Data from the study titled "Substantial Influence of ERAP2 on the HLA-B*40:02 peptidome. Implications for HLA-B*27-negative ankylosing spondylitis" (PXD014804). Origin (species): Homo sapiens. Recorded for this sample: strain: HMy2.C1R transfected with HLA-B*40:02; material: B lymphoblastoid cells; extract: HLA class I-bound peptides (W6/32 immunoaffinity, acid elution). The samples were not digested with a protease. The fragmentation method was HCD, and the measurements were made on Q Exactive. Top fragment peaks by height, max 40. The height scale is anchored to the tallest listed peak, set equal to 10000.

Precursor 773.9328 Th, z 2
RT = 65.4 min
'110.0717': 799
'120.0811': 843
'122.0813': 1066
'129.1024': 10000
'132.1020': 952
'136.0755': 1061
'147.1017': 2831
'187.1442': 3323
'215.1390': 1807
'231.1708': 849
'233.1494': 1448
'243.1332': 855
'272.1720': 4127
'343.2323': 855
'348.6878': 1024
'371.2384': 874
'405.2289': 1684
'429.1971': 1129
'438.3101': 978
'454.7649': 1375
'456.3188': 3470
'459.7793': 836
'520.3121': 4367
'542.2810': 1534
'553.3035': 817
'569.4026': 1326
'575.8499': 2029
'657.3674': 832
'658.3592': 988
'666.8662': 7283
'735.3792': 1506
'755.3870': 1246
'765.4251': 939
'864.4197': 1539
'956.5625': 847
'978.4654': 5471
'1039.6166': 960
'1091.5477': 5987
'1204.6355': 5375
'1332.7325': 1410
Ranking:
#1 TIKLLNENSYVPR (confident, 99%)
Monoisotopic mass: 1545.8515 Da
Intensity explained: 57%
Bonds covered: 8 of 12
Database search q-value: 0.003
Protein match: Transferrin receptor protein 1 (TFRC, P02786)
Location: 143-155
Protein's organism: Homo sapiens
Order not fixed by the main ion series: T1-I2, N8-Y10, P12-R13
Peaks accounted for: {"imm(Y)": 136.0755, "a2": 187.1442, "b2": 215.1390, "y2": 272.1720, "b3": 343.2323, "y3": 371.2384, "b4-H2O": 438.3101, "b8-H2O++": 454.7649, "b4": 456.3188, "b5": 569.4026, "y11-NH3++": 658.3592, "y11++": 666.8662, "y6": 735.3792, "precursor-NH3++": 765.4251, "y7": 864.4197, "y8": 978.4654, "y9": 1091.5477, "y10": 1204.6355, "y11": 1332.7325}